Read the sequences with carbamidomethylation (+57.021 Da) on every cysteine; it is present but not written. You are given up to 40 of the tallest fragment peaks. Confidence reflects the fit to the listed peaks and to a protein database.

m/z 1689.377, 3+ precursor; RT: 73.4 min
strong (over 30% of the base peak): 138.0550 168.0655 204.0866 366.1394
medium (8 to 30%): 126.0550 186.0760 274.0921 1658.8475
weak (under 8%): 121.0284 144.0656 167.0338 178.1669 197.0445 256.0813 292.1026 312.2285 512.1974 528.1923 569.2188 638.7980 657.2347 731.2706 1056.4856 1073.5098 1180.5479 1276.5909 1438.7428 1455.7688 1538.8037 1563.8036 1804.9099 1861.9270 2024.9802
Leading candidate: unknown
Precursor neutral mass: 5065.109 Da

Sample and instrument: Sample conditions: organism: Mus musculus; material: brain; treatment: untreated; extract: C18 desalting, MAX then HILIC glycopeptide enrichment. The sample was digested using trypsin. Tandem mass spectra were obtained on Orbitrap Fusion Lumos by means of HCD fragmentation.